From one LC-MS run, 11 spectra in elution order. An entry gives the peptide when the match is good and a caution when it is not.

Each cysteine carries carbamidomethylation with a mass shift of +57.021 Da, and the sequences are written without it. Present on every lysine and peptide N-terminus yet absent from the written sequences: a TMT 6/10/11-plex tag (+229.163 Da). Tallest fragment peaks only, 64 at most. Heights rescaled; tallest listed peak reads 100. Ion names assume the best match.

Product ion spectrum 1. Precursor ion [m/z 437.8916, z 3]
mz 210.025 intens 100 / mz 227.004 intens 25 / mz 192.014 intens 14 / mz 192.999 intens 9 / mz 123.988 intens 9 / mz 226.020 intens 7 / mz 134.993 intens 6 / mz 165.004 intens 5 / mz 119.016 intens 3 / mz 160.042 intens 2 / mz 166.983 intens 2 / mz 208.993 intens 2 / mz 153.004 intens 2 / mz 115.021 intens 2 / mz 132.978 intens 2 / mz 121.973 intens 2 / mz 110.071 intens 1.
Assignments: no ion series assigned
Sequences that fit: no reliable match

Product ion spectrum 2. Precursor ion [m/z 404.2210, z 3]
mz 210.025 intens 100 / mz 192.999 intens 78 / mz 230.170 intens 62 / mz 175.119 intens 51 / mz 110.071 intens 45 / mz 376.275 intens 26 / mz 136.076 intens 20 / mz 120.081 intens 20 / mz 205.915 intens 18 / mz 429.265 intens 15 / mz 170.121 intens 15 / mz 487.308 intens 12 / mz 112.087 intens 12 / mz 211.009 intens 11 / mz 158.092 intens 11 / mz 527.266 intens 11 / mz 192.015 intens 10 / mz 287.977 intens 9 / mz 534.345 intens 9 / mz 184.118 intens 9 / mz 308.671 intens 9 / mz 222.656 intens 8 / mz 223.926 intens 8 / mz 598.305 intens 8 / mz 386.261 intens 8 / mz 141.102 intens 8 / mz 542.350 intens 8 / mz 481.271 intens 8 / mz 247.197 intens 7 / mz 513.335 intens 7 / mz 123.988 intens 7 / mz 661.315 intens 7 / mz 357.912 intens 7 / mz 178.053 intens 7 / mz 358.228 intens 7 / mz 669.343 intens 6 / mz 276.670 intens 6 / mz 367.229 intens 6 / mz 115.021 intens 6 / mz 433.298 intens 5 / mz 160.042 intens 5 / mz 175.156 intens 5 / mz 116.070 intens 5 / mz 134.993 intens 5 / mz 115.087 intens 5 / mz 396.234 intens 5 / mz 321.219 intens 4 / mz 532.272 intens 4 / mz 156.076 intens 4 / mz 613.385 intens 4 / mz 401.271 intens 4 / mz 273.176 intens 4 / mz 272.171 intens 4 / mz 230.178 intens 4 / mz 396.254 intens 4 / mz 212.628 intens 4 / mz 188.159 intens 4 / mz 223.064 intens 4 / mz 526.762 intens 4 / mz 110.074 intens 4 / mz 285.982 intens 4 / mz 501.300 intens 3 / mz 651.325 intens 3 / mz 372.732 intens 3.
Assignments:
immonium H: 110.071
b1^2: 184.118
b2^2: 212.628
cleaved tag: 230.170
b1: 367.229
y1: 376.275
a2: 396.254
y2: 433.298
b3: 481.271
Sequences that fit:
1) HGGCHGK: 0.30
2) something unlisted: 0.70

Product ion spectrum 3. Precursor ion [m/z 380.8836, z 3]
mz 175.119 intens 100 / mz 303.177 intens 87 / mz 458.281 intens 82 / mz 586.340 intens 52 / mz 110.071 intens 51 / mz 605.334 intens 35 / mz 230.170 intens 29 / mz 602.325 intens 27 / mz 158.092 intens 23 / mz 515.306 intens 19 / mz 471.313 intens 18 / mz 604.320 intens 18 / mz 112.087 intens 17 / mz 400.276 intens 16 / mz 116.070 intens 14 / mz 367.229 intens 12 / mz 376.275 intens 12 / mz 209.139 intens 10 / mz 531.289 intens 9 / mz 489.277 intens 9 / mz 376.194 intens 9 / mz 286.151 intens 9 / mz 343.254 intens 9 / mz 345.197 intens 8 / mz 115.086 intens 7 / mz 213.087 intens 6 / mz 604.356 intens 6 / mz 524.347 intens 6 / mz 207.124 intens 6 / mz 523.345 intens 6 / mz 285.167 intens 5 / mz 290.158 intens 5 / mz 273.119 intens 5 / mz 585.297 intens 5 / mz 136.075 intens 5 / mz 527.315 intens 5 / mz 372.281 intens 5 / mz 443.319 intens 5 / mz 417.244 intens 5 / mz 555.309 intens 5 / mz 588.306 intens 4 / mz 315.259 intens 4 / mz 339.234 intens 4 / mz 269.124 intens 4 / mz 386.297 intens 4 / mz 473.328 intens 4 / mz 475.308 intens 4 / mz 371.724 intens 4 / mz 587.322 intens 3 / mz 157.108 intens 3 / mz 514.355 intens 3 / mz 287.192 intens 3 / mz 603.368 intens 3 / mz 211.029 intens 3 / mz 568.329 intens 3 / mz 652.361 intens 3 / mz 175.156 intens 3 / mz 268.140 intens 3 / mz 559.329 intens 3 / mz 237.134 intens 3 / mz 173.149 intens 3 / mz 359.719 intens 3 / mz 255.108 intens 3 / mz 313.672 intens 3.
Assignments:
immonium H: 110.071
immonium R-NH3: 112.087
y1-H2O: 157.108
y1-NH3: 158.092
y1: 175.119
cleaved tag: 230.170
y5^2: 313.672
a2: 372.281
y3: 376.194
b2: 400.276
y4: 489.277
b3: 515.306
b4: 652.361
Sequences that fit:
1) AVDHINSR: 0.30
2) something unlisted: 0.70

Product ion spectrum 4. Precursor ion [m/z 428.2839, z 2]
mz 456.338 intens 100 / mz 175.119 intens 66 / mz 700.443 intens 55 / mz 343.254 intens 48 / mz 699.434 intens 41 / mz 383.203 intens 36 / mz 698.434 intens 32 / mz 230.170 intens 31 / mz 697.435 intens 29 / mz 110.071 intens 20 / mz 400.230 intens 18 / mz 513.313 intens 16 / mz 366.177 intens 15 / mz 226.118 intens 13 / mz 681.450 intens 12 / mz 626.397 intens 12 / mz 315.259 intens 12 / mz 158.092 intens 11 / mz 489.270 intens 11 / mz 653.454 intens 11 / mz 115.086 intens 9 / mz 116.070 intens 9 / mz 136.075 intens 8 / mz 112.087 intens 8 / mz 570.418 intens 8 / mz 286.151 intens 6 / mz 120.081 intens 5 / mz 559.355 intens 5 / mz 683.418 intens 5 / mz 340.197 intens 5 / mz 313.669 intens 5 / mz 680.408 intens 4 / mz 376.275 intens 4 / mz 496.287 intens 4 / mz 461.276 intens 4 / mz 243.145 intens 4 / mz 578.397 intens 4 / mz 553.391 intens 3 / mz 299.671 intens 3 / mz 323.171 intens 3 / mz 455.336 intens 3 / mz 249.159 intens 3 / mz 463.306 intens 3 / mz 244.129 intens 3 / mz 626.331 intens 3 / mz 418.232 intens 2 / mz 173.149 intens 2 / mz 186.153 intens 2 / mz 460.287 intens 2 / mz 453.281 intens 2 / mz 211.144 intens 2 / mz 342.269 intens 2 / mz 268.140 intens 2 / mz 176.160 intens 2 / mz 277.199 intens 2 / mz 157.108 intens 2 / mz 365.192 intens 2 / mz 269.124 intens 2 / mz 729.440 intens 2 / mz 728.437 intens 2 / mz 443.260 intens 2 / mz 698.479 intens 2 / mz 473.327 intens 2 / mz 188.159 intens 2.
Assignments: no ion series assigned
Sequences that fit: none found

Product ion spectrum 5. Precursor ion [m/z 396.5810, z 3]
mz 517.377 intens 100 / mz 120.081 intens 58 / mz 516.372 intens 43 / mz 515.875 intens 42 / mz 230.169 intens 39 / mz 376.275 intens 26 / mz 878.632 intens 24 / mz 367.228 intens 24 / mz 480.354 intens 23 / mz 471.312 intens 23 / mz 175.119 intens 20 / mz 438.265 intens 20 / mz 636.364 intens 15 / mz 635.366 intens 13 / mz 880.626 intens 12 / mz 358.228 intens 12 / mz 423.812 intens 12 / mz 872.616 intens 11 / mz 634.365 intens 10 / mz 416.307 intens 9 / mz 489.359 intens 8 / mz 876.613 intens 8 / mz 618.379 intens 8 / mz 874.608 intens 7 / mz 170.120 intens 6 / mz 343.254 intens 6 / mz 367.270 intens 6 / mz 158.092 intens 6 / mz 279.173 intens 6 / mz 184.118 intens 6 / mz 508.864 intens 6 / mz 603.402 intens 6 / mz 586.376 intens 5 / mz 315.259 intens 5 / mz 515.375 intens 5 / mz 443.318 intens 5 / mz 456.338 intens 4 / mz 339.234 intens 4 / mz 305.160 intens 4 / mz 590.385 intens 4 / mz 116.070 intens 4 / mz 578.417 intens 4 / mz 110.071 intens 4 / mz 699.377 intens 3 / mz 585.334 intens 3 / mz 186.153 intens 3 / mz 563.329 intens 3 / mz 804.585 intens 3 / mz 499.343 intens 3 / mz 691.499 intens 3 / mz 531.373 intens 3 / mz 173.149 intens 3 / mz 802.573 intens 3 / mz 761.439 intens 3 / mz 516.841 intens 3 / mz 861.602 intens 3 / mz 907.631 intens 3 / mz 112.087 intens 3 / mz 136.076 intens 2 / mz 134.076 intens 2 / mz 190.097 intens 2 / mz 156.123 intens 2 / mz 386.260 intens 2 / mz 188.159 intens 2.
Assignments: no ion series assigned
Sequences that fit: no confident match

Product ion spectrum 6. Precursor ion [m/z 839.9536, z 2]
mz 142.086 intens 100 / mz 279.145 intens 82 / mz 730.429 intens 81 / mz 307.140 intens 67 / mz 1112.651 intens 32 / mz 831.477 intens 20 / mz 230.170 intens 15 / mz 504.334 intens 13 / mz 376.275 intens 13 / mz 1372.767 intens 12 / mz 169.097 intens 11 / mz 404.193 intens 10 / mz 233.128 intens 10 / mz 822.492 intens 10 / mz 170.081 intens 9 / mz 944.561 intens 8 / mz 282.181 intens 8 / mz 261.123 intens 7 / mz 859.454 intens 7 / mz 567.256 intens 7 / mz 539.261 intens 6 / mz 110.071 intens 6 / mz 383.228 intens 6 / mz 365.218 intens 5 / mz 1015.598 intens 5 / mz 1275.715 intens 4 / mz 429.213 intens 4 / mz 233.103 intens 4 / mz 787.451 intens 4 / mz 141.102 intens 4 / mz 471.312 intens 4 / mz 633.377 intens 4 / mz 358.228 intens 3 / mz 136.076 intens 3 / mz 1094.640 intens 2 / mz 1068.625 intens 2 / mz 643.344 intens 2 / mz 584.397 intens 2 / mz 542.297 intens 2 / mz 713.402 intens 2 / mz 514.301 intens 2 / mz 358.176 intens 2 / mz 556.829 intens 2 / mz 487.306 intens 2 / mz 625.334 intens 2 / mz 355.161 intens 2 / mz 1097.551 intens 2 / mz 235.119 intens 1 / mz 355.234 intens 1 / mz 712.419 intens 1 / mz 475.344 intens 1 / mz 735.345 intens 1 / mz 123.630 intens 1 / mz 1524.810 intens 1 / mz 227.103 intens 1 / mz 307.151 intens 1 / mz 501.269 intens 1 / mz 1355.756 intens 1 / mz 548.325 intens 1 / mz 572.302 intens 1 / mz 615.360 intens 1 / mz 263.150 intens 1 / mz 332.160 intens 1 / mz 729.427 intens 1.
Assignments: no ion series assigned
Sequences that fit: unassigned

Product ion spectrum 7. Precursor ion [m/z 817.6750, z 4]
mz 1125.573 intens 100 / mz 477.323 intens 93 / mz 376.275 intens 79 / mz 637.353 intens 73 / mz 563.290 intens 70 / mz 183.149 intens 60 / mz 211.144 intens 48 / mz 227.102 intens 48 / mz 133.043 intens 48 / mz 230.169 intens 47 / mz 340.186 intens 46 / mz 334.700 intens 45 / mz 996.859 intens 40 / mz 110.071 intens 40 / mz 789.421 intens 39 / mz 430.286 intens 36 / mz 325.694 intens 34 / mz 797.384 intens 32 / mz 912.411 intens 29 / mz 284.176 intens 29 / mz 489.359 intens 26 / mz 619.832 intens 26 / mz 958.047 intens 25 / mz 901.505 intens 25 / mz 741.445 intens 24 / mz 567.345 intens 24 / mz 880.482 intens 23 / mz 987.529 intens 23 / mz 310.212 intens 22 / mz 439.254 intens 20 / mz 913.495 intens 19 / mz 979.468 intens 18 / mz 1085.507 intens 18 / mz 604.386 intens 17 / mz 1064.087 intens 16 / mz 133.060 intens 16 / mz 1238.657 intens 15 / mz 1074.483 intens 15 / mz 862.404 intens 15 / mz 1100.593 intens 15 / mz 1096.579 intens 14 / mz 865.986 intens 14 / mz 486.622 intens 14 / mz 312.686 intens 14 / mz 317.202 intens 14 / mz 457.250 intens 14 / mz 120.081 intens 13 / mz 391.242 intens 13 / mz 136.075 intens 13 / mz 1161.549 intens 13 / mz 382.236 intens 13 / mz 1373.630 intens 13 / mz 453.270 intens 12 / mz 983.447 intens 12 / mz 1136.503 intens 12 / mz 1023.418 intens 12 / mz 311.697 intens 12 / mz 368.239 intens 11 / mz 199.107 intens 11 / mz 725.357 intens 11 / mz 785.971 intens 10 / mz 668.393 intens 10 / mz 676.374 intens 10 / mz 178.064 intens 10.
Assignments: no ion series assigned
Sequences that fit: no confident match
Seems to contain ions of: SLHTLFGDKLCAIPNLRENYGELADCCTK/5 at m/z 817.43, with y1 376.275, b2 430.286, y2 477.323, b3 567.345, y3 637.353, b4 668.393, y4 797.384, y5 912.411, y6 983.447, b8 1100.593

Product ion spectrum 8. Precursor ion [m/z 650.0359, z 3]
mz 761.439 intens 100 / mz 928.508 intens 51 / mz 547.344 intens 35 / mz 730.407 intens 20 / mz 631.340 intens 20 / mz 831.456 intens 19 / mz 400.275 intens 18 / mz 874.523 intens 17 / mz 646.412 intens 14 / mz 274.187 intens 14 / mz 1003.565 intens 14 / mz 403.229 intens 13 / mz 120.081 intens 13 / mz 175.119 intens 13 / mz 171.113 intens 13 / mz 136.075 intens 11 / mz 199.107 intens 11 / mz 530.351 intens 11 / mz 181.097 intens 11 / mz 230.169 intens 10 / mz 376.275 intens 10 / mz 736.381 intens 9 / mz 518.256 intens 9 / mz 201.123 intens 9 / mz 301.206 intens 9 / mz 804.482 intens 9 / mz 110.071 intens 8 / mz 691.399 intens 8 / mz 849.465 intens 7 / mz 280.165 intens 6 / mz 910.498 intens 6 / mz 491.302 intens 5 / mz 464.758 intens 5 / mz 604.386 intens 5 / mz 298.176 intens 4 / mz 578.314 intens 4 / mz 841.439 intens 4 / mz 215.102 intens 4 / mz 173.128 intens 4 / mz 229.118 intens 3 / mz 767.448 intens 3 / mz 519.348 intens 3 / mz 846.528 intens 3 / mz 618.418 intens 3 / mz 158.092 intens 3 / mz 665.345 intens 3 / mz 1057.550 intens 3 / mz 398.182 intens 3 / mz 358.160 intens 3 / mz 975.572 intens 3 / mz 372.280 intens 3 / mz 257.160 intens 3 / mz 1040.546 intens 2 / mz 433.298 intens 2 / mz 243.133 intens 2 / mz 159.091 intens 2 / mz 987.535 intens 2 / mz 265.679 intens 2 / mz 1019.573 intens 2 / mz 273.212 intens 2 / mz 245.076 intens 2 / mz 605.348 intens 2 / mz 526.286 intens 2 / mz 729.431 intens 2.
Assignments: no ion series assigned
Sequences that fit: not identified

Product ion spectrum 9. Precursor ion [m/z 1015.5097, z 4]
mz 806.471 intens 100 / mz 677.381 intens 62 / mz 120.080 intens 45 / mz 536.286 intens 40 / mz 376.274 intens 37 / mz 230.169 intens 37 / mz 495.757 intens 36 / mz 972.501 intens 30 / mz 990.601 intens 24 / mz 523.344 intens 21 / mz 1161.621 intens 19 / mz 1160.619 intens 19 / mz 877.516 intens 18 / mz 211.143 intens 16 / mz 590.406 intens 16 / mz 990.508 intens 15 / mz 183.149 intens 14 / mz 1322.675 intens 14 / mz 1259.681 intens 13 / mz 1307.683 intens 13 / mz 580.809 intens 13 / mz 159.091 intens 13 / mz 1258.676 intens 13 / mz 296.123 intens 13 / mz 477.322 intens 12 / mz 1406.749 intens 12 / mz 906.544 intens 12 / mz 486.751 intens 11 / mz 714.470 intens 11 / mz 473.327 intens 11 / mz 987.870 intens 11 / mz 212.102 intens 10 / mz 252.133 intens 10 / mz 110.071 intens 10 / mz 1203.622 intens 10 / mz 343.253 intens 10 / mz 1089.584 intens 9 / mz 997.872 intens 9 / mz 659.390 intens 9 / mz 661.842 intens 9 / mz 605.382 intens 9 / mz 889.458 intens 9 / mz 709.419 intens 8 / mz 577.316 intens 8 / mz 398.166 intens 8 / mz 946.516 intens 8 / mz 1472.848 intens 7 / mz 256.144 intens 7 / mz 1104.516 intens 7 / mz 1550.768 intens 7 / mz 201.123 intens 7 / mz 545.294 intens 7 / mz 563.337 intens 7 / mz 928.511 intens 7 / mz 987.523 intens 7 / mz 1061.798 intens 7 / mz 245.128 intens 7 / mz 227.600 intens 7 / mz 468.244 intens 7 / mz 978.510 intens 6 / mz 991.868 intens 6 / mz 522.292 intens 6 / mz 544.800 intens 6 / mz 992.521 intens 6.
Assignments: no ion series assigned
Sequences that fit: unassigned

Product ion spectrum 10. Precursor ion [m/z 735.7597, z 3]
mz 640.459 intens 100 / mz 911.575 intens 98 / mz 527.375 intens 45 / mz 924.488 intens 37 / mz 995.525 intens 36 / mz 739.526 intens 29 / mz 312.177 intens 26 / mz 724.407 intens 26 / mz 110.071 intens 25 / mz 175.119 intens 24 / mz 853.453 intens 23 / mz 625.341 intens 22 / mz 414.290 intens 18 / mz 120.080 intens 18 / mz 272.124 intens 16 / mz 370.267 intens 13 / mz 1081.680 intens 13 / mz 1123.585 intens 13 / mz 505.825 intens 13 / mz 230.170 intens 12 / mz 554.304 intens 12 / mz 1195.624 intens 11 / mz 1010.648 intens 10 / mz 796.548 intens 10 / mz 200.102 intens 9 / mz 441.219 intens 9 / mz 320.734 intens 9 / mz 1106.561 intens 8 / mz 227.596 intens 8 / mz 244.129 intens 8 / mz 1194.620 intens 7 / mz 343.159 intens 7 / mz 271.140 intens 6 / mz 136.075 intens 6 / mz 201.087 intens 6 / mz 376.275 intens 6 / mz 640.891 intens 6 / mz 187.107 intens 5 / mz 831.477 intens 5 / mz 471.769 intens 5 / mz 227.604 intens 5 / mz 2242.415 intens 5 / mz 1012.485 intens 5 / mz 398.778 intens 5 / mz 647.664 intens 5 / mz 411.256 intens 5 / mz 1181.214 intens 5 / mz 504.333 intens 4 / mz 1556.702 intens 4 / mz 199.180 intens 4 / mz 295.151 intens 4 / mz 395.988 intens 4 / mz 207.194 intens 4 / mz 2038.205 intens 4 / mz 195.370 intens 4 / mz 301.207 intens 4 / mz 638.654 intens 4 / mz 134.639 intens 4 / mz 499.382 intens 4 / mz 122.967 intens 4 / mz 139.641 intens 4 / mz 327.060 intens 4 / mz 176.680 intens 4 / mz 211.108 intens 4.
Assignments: no ion series assigned
Sequences that fit: none found

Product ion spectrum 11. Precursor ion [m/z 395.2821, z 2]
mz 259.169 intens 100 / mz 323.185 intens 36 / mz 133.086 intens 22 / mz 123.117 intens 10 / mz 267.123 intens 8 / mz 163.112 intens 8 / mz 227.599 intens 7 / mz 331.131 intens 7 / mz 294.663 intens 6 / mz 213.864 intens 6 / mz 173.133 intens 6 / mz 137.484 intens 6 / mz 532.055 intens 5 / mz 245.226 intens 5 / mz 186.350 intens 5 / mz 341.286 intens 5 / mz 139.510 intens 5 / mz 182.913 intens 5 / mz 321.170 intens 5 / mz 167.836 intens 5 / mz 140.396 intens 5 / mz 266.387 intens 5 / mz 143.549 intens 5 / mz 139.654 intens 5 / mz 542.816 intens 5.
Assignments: no ion series assigned
Sequences that fit: no confident match

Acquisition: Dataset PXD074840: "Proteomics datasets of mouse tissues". This sample is of Mus musculus origin. Tissue-resolved proteome and N-glycoproteome atlas of adult male and female C57BL/6N mice across many tissues. Each tissue was analysed as a TMT 11-plex set of five males and five females plus a pooled reference. Experimental condition: strain: C57BL/6N; sex: male and female mixed in TMT set. The proteins underwent trypsin digestion. Instrument and fragmentation method: Orbitrap Exploris 240, HCD.